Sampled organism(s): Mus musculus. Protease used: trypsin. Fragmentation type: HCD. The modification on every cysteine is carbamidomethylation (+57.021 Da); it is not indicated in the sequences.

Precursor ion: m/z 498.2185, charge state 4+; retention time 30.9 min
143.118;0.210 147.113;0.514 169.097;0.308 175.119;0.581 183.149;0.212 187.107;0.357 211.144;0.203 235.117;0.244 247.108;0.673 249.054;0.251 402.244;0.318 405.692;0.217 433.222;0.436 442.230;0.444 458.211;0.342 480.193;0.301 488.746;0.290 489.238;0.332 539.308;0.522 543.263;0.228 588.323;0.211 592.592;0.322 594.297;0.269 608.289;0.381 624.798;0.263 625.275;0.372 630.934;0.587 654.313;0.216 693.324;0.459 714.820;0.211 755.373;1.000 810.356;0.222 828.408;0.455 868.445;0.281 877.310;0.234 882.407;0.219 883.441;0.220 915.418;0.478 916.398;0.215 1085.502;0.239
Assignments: y1 +R (175.119) | y3 +QV (402.244) | y4 +H (539.308) | y6 +SE (755.373) | y7 +C (915.418) | y7++ (458.211) | y9 +AV (1085.502) | y9++ (543.263) | y10++ +Y (624.798) | y11++ +H (693.324) | y14+++ +CTQ(deam) (592.592) | y15+++ +D (630.934) | a2 (187.107)
Proposed peptides:
  VDCTQ(deam)HYAVCSEHQVR: 0.90
PTMs: deamidation on Q5
Molecular formula: C81H124N26O29S2
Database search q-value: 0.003
Protein's organism: Mus musculus
Residues the ladder does not order: C3-Q5, A8-V9, S11-E12, Q14-V15